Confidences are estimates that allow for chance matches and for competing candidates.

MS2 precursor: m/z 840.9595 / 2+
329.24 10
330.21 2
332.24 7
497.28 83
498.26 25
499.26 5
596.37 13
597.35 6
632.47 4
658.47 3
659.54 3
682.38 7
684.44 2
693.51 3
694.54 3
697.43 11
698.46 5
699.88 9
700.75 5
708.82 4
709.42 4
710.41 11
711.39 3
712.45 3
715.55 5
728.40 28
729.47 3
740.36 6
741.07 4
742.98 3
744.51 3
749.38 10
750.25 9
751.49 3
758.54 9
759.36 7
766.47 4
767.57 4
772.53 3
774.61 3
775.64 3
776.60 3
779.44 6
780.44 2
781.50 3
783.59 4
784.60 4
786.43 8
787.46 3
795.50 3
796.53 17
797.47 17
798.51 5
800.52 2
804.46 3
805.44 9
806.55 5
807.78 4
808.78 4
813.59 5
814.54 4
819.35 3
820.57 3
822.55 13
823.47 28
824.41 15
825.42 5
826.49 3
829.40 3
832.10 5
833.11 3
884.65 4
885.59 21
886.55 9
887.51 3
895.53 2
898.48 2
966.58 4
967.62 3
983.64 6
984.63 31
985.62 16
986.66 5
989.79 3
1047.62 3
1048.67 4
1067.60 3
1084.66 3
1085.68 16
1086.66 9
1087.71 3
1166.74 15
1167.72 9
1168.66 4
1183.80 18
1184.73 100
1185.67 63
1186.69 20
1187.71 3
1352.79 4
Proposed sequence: LGKTVTN[Deamidated]AVVTVPAYF
Confidence: probable
Precursor error: -5.3 ppm
Matched intensity: 52%
Bonds covered: 7 of 15
From protein: Heat shock cognate 71 kDa protein (HSPA8, P11142)
Location: 135-150
Measured neutral mass: 1679.904 Da
Order not fixed by the main ion series: L1-N7, P13-A14, Y15-F16
Annotation: y2 at 329.24 | y4 at 497.28 | y4+i at 498.26 | y5 at 596.37 | y5+i at 597.35 | y6 or b7-H2O at 697.43 | b7 at 715.55 | a8 or b15^2 at 758.54 | b8 at 786.43 | b8+i at 787.46 | y7 at 796.53 | b9 at 885.59 | b9+i at 886.55 | y8 at 895.53 | b10 at 984.63 | b10+i at 985.62 | b11-H2O at 1067.60 | b11 at 1085.68 | b11+i at 1086.66 | b12-H2O at 1166.74 | b12 at 1184.73 | b12+i at 1185.67 | b14 at 1352.79

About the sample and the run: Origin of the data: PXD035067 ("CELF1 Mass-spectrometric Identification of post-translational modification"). The analysed material came from Homo sapiens. The protein sample was treated with chymotrypsin for digestion. Acquired on Orbitrap Fusion Lumos with CID. Fragment tolerance: 0.5 m/z.